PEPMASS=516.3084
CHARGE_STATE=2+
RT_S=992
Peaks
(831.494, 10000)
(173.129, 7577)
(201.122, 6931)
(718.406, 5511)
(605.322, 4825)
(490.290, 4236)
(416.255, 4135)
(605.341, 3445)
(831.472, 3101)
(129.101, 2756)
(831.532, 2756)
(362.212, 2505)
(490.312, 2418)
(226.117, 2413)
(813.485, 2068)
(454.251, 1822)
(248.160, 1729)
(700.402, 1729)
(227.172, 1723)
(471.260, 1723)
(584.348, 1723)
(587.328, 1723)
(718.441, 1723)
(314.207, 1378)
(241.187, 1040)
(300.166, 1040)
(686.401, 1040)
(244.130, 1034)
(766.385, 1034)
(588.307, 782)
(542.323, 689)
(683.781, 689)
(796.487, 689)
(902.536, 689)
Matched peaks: {"y1-H2O": 129.101, "a2": 173.129, "b2": 201.122, "internal DK": 244.130, "y2": 248.160, "b3": 314.207, "y7²⁺": 416.255, "y4": 490.290, "b5": 542.323, "y5-NH3": 588.307, "y5": 605.322, "y6-H2O": 700.402, "y6": 718.406, "y7-H2O": 813.485, "y7": 831.494}
Sequence: SILIDKNTK
Posterior probability: 0.99
Calculated mass: 1030.6023 Da
Matched intensity: 62%
Backbone bonds with an ion: 5 of 8
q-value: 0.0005
Organism: Escherichia coli
Observed mass: 1030.602 Da
Order taken from the database: S1-I2, K6-N7, T8-K9

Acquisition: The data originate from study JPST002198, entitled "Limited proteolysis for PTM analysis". The enzyme used for digestion was trypsin. Acquired on TripleTOF 5600.